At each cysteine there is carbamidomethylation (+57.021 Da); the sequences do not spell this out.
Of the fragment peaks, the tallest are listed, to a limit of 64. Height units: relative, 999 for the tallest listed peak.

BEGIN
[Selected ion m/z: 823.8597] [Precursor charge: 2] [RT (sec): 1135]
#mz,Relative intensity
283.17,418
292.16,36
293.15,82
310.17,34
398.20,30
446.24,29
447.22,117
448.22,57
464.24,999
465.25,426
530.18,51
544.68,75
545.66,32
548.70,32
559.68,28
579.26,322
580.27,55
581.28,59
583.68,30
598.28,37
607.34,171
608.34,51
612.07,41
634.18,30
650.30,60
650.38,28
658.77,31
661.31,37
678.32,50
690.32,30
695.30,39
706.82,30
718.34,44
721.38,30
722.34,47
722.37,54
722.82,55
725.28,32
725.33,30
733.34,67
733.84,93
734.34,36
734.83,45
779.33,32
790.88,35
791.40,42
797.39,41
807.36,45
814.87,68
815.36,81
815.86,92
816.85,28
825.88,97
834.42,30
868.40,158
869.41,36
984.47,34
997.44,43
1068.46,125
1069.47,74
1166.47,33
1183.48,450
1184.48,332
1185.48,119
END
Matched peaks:
310.17 y2
464.24 y4
579.26 y5
650.30 y6
779.33 y7
607.34 b5
721.38 b6
868.40 b7
997.44 b8
1068.46 b9
1183.48 b10
292.16 y2-H2O
293.15 y2-NH3
446.24 y4-H2O
447.22 y4-NH3
1166.47 b10-NH3
814.87 precursor-H2O 2+
465.25 y4 13C
580.27 y5 13C
608.34 b5 13C
869.41 b7 13C
1069.47 b9 13C
1184.48 b10 13C
Assignment: HIENLNM[Oxidation]EADPGQY
Est. probability: 0.99
Precursor error: +0.4 ppm
Matched intensity: 62%
Cleavages seen: 7 of 13
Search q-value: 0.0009
Protein match: Basigin (BSG, P35613)
Taxon: Homo sapiens
Order not fixed by the main ion series: H1-L5, P11-G12, Q13-Y14

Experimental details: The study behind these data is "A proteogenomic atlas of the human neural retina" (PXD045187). Origin (species): Homo sapiens. The sample: material: neural retina; clinical group: healthy (no visual impairment). Proteolysis: chymotrypsin. Mass spectrometer used: timsTOF Pro 2. Fragment m/z values are accurate only to about 0.5.